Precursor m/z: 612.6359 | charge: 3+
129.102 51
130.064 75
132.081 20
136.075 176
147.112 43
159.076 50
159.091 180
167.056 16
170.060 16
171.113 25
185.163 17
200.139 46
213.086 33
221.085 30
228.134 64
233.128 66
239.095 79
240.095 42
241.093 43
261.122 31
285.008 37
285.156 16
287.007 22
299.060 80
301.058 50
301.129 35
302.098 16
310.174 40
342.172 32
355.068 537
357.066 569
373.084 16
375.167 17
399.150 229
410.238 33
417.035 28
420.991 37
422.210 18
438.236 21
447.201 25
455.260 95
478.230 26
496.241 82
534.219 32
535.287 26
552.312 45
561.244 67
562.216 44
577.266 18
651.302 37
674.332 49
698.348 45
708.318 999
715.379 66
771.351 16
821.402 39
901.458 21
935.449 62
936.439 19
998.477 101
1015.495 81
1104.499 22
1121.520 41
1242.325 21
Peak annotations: 129.102 -> y1-H2O, 136.075 -> Imm-Y, 147.112 -> y1, 159.091 -> Imm-W, 171.113 -> b2, 200.139 -> a3, 213.086 -> int. PD, 228.134 -> b3, 233.128 -> int. PY-CO, 261.122 -> int. PY, 285.156 -> int. GLN, 301.129 -> int. WN, 302.098 -> int. DE[Carbamidomethyl], 310.174 -> y2, 375.167 -> int. NPY, 399.150 -> int. PDE[Carbamidomethyl], 438.236 -> b5-NH3, 447.201 -> int. PYW, 455.260 -> b5, 478.230 -> y3-H2O, 496.241 -> y3, 535.287 -> b6-NH3, 552.312 -> b6, 561.244 -> int. NPYW, 562.216 -> int. PDE[Carbamidomethyl]Y, 674.332 -> int. PYWNI, 698.348 -> b7-NH3, 708.318 -> y5, 715.379 -> b7, 821.402 -> y6, 901.458 -> b8, 935.449 -> y7, 998.477 -> b9-NH3, 1015.495 -> b9, 1104.499 -> y8-NH3, 1121.520 -> y8
ID: LGGLNPYWNIPDE[Carbamidomethyl]YK - 75%; other - 25%

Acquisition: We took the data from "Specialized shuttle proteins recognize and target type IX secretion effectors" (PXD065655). Taxonomy: Flavobacterium johnsoniae. Conditions of this sample: strain: CJ1827 (streptomycin-resistant derivative of ATCC 17061); material: cell lysate; medium: Casitone Yeast Extract (CYE); extract: anti-GFP co-immunoprecipitation after DSSO cross-linking. The protease here was trypsin. The mass spectrometer was Q Exactive Plus. These are deconvoluted peaks, so an ion of higher charge, the precursor included, can appear at its 1+ m/z.